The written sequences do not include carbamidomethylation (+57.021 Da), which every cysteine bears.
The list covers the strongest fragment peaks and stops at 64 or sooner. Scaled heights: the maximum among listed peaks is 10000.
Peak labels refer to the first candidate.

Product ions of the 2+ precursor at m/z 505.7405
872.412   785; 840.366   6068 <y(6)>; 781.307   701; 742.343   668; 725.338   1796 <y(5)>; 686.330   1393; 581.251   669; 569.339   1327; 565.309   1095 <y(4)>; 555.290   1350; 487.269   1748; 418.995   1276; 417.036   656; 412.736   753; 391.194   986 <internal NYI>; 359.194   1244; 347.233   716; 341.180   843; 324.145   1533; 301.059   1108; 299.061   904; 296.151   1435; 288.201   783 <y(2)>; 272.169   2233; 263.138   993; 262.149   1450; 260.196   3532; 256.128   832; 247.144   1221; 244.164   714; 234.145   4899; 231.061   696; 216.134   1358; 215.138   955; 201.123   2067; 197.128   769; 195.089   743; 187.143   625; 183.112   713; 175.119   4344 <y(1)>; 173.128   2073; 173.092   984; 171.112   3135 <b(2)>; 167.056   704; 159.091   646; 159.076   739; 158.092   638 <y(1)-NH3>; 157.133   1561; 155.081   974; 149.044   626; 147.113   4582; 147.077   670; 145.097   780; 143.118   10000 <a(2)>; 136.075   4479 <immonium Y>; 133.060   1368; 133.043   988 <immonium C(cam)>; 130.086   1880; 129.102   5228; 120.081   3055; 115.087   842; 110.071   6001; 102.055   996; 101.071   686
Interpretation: AVDCNYIR
Confidence in the match: 0.98
Calculated monoisotopic mass: 1009.4651 Da; Mass error: +1.3 ppm; Matched intensity: 31%; Backbone bonds with an ion: 5 of 7; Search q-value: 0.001; Precursor neutral mass: 1009.466 Da; Order taken from the database: A1-V2, N5-Y6

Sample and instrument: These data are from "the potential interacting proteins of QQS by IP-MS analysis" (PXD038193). The sample was sourced from Arabidopsis thaliana. The sample: material: anthers; time: flower stage 12-15; genotype: QQS overexpression (35S:QQS-Flag); extract: anti-FLAG immunoprecipitation. Enzymatic digestion was performed using trypsin. Precursors were fragmented using HCD; instrument: LTQ.